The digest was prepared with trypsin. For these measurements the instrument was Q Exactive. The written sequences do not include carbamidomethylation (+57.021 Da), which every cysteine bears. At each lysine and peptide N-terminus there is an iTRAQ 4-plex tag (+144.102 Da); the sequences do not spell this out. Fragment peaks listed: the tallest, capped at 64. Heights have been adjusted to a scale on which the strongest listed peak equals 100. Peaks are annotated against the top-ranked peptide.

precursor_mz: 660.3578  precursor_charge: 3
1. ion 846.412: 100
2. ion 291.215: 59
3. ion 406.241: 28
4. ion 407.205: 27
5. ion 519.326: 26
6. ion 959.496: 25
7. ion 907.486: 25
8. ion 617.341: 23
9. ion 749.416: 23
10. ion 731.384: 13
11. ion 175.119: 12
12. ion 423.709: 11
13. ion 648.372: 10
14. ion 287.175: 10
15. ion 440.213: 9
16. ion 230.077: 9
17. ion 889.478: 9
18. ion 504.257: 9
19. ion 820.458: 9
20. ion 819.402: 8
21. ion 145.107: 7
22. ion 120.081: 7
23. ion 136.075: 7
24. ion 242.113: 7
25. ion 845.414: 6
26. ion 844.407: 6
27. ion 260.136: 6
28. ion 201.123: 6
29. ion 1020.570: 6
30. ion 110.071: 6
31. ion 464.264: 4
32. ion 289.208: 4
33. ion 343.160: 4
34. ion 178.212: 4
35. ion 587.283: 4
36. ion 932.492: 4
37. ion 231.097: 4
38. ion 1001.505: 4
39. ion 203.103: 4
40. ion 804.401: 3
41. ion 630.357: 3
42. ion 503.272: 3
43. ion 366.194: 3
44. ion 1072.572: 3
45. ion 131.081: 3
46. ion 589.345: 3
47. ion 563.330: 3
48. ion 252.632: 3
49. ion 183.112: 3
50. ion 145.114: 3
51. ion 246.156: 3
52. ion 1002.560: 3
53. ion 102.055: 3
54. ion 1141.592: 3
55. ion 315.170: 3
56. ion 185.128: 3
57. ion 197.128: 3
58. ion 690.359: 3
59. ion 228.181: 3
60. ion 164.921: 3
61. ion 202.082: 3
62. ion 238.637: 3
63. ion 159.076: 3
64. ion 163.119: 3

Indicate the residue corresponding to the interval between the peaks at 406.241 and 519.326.
The interval measures 113.085 and matches leucine or isoleucine (L/I), residue mass 113.084.

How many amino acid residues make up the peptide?
Residues: 15.

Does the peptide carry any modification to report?
Modifications to report: none.

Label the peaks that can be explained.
{"102.055": "immonium E", "120.081": "immonium F", "131.081": "int SA-CO", "159.076": "int SA", "183.112": "int LS-H2O", "201.123": "int LS", "202.082": "int ND-CO", "203.103": "int TE-CO", "230.077": "int ND", "231.097": "int TE", "260.136": "b1", "291.215": "y1", "343.160": "int LND", "406.241": "y2", "407.205": "b2", "440.213": "int PLND", "504.257": "b3", "519.326": "y3", "589.345": "a4", "617.341": "b4", "630.357": "y4-H2O", "648.372": "y4", "731.384": "b5", "749.416": "y5", "820.458": "y6", "846.412": "b6", "889.478": "y7-H2O", "907.486": "y7", "959.496": "b7", "1002.560": "y8-H2O", "1020.570": "y8", "1072.572": "b8", "1141.592": "b9-H2O"}

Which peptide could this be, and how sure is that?
1) DFPLNDLLSATELDK [99%]